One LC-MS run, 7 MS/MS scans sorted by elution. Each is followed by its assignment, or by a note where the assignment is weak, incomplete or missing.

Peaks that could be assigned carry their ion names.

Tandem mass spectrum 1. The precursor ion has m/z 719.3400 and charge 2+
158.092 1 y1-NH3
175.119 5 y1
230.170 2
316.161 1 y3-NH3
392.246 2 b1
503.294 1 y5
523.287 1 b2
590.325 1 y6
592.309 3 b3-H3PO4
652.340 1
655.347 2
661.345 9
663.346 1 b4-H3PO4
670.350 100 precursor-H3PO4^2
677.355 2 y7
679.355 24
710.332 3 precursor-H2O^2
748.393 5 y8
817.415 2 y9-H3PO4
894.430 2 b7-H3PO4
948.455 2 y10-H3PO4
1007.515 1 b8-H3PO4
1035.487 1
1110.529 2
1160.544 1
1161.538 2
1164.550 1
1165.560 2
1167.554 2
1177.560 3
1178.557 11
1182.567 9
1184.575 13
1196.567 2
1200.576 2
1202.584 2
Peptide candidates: {"[+304.2071]-SMS[+79.9663]ASSGLSAR": 0.99}

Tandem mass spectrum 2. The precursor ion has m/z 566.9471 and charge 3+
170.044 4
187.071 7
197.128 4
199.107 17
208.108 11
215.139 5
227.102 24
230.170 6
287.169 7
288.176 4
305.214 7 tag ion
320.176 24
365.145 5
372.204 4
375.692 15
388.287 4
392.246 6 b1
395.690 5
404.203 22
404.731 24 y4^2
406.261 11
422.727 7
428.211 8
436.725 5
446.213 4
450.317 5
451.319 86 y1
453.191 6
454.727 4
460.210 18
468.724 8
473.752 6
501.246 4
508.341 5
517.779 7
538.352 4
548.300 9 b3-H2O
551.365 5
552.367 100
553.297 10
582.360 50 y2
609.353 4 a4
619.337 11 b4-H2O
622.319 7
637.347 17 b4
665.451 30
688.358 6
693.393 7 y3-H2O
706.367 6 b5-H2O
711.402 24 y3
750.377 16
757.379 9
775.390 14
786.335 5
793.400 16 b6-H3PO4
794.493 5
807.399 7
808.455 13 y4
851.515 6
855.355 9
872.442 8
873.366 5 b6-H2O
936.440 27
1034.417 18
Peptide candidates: {"[+304.2071]-SSSASS[+79.9663]PEMK[+304.2071]": 0.35, "[+304.2071]-SSSAS[+79.9663]SPEMK[+304.2071]": 0.30, "[+304.2071]-SSS[+79.9663]ASSPEMK[+304.2071]": 0.20, "[+304.2071]-SS[+79.9663]SASSPEMK[+304.2071]": 0.15}
Same sequence; the site is what is uncertain.

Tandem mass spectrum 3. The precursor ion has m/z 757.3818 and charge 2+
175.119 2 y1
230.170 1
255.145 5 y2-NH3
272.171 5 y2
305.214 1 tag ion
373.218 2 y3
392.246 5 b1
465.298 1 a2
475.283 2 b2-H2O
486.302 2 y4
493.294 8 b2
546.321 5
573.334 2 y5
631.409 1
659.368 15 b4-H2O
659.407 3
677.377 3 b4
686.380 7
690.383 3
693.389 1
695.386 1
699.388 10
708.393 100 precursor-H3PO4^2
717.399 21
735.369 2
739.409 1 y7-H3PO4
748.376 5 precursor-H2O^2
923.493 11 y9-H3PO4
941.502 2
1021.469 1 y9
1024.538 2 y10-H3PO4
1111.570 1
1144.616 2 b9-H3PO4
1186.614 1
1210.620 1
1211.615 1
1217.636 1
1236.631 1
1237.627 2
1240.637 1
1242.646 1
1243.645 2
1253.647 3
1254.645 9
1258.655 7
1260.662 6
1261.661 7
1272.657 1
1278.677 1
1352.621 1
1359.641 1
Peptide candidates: {"[+304.2071]-STPSPS[+79.9663]SLTPR": 0.85, "[+304.2071]-STPS[+79.9663]PSSLTPR": 0.10}
Same sequence; the site is what is uncertain.

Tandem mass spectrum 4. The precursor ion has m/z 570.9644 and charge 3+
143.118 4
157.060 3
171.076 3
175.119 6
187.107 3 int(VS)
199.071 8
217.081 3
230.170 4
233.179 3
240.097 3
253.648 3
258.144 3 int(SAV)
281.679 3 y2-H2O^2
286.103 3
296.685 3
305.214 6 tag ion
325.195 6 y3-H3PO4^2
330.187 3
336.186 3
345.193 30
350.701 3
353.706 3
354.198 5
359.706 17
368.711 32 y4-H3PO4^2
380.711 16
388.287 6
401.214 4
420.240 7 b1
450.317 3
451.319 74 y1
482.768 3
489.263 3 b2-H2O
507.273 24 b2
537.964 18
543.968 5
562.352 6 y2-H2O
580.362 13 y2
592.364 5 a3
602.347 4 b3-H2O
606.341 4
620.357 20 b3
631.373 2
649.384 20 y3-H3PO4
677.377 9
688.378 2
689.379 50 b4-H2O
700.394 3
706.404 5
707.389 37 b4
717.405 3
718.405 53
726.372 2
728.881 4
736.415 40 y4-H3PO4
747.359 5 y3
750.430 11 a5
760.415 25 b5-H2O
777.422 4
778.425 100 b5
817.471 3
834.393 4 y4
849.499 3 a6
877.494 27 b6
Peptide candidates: {"[+304.2071]-DSISAVSS[+79.9663]EK[+304.2071]": 0.99}

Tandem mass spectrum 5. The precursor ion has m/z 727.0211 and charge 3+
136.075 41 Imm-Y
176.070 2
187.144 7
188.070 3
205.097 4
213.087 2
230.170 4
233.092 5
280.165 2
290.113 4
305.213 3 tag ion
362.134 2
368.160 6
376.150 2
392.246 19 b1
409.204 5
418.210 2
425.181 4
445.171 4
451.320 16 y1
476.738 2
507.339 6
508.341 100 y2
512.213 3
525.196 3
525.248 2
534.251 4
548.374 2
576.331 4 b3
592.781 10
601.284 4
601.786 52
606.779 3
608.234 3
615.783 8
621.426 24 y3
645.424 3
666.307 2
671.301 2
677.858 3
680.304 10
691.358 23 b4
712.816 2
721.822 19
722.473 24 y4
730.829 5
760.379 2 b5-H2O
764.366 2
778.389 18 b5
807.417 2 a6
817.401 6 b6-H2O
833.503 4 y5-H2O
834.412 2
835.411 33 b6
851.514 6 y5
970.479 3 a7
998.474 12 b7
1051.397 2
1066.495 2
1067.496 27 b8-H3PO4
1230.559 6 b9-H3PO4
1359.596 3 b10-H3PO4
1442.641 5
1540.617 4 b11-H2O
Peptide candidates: {"[+304.2071]-SPSDSGYS[+79.9663]YETIGK[+304.2071]": 0.99}

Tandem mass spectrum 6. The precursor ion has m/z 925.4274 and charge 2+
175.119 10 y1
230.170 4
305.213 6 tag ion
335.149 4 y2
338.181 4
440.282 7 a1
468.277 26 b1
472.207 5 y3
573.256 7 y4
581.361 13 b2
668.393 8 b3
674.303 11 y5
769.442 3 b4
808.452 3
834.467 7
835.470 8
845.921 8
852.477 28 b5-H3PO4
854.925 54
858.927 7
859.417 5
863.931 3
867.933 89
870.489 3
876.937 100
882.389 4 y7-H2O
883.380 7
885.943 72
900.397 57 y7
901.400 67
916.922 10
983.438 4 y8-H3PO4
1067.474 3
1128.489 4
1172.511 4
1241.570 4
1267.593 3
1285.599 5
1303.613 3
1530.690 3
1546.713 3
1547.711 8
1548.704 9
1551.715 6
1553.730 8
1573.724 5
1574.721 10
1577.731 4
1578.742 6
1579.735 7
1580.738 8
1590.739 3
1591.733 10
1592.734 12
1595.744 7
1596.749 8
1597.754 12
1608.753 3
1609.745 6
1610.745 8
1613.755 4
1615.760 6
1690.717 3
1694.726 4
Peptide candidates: {"[+304.2071]-YLSTT[+79.9663]PETTHC[+57.0215]R": 0.99}

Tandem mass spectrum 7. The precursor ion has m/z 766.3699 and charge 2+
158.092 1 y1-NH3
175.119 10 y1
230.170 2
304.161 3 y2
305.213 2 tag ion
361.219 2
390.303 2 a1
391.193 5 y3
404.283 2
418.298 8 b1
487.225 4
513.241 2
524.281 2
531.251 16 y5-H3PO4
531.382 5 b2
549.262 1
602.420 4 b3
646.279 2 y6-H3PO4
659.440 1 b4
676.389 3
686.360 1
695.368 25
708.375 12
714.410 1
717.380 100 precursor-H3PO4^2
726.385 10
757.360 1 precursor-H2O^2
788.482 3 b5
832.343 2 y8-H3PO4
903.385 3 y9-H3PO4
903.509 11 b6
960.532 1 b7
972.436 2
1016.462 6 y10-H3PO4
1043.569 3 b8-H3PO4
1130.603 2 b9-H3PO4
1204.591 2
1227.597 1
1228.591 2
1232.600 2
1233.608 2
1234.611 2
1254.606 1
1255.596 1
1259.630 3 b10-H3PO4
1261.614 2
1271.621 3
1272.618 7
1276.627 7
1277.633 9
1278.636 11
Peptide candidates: {"[+304.2071]-LLAGEDGT[+79.9663]SER": 0.95}

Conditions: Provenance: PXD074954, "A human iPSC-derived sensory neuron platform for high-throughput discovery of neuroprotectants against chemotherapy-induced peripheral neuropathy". The origin of the sample is Homo sapiens. The sample: run type: fraction series; extract: Fe-NTA phosphopeptide enrichment; fraction: 4. The protease used was trypsin. Fragmentation: HCD; instrument: Orbitrap Ascend.